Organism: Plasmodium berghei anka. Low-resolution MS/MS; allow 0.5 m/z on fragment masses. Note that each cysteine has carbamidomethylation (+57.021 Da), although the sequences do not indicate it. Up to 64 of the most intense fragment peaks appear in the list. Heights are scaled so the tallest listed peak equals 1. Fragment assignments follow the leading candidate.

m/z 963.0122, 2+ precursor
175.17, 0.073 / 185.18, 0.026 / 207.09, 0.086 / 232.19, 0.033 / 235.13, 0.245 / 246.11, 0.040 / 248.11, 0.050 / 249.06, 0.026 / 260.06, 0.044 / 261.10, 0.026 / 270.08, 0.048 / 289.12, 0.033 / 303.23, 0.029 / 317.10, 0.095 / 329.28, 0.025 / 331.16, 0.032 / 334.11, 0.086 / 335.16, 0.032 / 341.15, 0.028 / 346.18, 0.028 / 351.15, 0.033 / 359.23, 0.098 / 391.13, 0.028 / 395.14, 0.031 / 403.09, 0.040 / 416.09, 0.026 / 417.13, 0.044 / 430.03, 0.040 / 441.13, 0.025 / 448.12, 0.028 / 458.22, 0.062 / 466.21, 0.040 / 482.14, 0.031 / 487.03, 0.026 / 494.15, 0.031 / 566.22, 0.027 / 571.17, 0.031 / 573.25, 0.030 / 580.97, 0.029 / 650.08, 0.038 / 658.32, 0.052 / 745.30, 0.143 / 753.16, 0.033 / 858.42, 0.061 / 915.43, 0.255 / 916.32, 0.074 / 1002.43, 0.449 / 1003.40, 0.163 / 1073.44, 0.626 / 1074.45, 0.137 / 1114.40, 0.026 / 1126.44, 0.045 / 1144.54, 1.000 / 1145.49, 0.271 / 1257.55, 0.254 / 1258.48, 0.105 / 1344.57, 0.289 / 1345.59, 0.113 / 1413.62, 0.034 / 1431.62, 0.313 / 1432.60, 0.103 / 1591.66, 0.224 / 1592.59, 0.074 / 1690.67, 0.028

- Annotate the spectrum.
  175.17 y1 +R | 246.11 y2 +A | 359.23 y3 +L | 458.22 y4 +V | 571.17 y5 +L | 658.32 y6 +S | 745.30 y7 +S | 858.42 y8 +I | 915.43 y9 +G | 1002.43 y10 +S | 1073.44 y11 +A | 1144.54 y12 +A | 1257.55 y13 +I | 1344.57 y14 +S | 1431.62 y15 +S | 1591.66 y16 +C | 1690.67 y17 +V | 235.13 b2 +YA | 334.11 b3 +V | 494.15 b4 +C | 580.97 b5 +S | 341.15 y3-H2O | 441.13 y4-NH3 | 1126.44 y12-H2O | 1413.62 y15-H2O | 317.10 b3-NH3 | 650.08 b6-H2O | 207.09 a2 | 466.21 a4 | 753.16 a7 | 916.32 y9 iso1 | 1003.40 y10 iso1 | 1074.45 y11 iso1 | 1145.49 y12 iso1 | 1258.48 y13 iso1 | 1345.59 y14 iso1 | 1432.60 y15 iso1 | 1592.59 y16 iso1

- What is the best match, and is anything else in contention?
  YAVCSSIAASGISSLVLAR, 0.99

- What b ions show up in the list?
  b2, b3, b4 and b5.

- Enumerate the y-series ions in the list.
  y1, y2, y3, y4, y5, y6, y7, y8, y9, y10, y11, y12, y13, y14, y15, y16 and y17.

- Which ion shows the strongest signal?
  For m/z 1144.54, the assignment is y12: the last 12 residues (AASGISSLVLAR), charge 1+.

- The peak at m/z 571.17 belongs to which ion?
  The identity of the m/z 571.17 peak is y5: the last 5 residues (LVLAR), charge 1+.